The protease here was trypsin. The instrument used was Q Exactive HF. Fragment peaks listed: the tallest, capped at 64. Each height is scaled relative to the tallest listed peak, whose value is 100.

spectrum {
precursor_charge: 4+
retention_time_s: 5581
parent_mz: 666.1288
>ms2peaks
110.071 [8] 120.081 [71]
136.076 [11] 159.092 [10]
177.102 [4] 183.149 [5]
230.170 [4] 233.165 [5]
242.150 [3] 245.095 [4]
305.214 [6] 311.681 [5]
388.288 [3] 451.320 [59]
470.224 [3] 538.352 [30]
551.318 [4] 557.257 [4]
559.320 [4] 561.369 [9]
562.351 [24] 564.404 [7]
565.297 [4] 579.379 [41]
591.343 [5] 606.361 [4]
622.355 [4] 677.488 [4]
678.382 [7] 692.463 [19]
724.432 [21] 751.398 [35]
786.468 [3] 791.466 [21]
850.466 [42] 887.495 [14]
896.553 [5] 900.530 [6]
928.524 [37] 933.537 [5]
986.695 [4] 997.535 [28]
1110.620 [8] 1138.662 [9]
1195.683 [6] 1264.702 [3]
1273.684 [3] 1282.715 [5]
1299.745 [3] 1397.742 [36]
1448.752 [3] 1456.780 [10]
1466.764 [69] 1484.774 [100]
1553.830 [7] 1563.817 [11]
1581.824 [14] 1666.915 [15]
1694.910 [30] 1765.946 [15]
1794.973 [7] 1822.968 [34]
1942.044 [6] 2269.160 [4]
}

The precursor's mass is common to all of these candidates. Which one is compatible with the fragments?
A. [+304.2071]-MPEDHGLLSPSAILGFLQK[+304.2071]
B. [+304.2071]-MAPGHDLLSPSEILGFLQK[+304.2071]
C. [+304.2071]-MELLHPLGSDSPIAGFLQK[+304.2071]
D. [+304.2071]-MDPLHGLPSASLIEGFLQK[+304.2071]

The answer is C, [+304.2071]-MELLHPLGSDSPIAGFLQK[+304.2071]. Ion matches (b and y): 6 for A, 6 for B, 17 for C and 7 for D.

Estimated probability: 99%
Interpreted peaks:
* 110.071 = immonium H
* 120.081 = immonium F
* 242.150 = internal LQ
* 305.214 = intact tag
* 451.320 = y1
* 470.224 = internal PLGSD
* 557.257 = internal PLGSDS
* 561.369 = y2-H2O
* 562.351 = y2-NH3
* 565.297 = b2
* 579.379 = y2
* 678.382 = b3
* 692.463 = y3
* 791.466 = b4
* 896.553 = y5
* 900.530 = a5
* 928.524 = b5
* 1138.662 = b7
* 1195.683 = b8
* 1264.702 = b9-H2O
* 1282.715 = b9
* 1397.742 = b10
* 1456.780 = a11
* 1466.764 = b11-H2O
* 1484.774 = b11
* 1553.830 = a12
* 1563.817 = b12-H2O
* 1581.824 = b12
* 1666.915 = a13
* 1694.910 = b13
* 1765.946 = b14
* 1794.973 = a15
* 1822.968 = b15